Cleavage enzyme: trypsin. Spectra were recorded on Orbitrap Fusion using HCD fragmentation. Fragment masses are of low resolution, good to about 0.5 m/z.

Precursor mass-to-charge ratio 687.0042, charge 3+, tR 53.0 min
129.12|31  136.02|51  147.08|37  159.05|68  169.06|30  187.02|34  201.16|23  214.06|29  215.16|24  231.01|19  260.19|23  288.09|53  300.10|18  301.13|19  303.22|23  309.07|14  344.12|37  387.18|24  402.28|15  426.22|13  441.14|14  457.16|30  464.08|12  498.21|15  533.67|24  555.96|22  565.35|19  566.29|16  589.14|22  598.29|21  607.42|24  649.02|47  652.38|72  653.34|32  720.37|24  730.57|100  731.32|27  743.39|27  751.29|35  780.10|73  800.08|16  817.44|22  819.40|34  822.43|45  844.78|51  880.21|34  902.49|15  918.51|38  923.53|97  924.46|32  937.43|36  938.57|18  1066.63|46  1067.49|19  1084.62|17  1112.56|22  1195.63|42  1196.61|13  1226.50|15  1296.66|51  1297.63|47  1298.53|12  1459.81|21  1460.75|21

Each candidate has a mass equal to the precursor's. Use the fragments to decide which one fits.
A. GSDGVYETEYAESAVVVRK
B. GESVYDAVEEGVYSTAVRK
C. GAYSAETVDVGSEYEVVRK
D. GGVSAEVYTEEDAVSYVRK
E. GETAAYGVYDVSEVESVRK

D, namely GGVSAEVYTEEDAVSYVRK.

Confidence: 0.99
Peak assignments: 730.57 y12(2+), 923.53 y16(2+), 780.10 y13(2+), 652.38 y5, 136.02 immonium Y, 1296.66 y11, 844.78 y14(2+), 1297.63 y11 iso1, 649.02 y11(2+), 1066.63 y9, 822.43 y7, 1195.63 y10, 147.08 y1, 937.43 y8, 751.29 y6, 880.21 y15(2+), 653.34 y5 iso1, 129.12 y1-H2O, 214.06 b3, 533.67 y9(2+), 303.22 y2, 1459.81 y12, 598.29 y10(2+), 1460.75 y12 iso1, 1067.49 y9 iso1, 301.13 b4, 565.35 y4, 938.57 y8 iso1, 402.28 y3, 1196.61 y10 iso1